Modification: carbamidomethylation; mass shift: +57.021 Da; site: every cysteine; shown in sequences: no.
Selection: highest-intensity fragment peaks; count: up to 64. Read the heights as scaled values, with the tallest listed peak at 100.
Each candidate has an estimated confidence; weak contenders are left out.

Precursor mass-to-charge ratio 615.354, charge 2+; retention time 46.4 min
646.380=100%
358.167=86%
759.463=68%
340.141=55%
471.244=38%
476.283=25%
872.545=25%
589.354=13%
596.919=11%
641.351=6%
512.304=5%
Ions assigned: 646.380 [y6], 759.463 [y7], 872.545 [y8], 358.167 [b3], 471.244 [b4]
Best hit: EIDLIVADITK
Conf.: 0.80
Competing matches: none of these (confidence 0.20)
Precursor neutral mass: 1228.693 Da

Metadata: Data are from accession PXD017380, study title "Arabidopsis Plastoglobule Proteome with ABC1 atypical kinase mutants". Organism of origin: Arabidopsis thaliana. Sample details: strain: Col-0; time: 2.5 weeks growth; medium: soil, 16 hour photoperiod. Peptides were generated by digestion with trypsin. Tandem mass spectra were obtained on Q Exactive.